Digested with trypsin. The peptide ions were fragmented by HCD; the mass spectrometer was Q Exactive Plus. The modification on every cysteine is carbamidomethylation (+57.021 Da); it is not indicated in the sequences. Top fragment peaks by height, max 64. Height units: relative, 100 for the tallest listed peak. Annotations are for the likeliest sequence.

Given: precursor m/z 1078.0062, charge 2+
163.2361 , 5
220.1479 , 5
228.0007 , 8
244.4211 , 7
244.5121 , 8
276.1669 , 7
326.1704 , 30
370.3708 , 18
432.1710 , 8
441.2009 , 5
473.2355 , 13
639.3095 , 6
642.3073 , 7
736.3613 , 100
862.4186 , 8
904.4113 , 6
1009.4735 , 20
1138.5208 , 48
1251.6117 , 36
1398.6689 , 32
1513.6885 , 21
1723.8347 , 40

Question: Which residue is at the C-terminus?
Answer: Arginine, i.e. R.

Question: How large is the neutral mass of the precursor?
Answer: That works out to 2153.998 Da: (m/z − 1.00728) × 2.

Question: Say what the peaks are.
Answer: 276.1669 y(2); 326.1704 int(DPL); 432.1710 b(5); 441.2009 int(DPLD); 473.2355 int(PLDF); 639.3095 y(5); 642.3073 b(7); 736.3613 y(6); 862.4186 y(14)^2+; 904.4113 b(9); 1009.4735 y(8); 1138.5208 y(9); 1251.6117 y(10); 1398.6689 y(11); 1513.6885 y(12); 1723.8347 y(14)

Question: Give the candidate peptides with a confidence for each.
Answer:
- GASTDPLDFIECIPFSETR (99%)

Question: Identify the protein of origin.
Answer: Soluble lytic murein transglycosylase SdpA (sdpA, A0A0H3C7P1), residues 630 to 648.

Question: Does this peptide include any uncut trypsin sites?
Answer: Missed cleavages: none.